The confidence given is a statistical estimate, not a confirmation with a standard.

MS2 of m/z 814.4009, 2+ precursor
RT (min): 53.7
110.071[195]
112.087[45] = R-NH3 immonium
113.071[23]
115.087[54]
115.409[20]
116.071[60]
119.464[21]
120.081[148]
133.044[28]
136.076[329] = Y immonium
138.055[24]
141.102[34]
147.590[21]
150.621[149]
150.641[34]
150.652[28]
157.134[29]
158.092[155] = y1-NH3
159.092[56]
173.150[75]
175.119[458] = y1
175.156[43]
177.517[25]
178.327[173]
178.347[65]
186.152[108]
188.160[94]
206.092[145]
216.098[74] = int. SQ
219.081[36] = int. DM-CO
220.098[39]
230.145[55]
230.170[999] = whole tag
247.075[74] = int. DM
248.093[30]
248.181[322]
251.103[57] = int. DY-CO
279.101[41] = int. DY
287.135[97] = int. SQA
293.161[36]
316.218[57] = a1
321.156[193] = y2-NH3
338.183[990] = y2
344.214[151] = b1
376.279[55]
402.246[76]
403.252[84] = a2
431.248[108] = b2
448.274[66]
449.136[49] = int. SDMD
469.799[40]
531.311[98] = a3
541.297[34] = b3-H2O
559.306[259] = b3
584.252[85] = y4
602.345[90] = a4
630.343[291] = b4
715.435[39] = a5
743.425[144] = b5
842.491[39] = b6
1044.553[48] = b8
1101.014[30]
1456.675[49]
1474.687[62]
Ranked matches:
1. (+229.16)-NSQALVSDMDYR (confident, 99%)
Modifications: a TMT 6/10/11-plex tag on the N-terminus
Share of listed intensity explained: 67%
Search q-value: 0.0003
From protein: Nebulin (NEB, P20929)
Location: 5772-5783
Protein's organism: Homo sapiens
Observed mass: 1626.787 Da
Stretches of unproven order: S7-D8, M9-D10

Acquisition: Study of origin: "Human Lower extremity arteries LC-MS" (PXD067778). Species: Homo sapiens. Cleaved with trypsin. The measurements used TripleTOF 5600 as the mass spectrometer and HCD for fragmentation.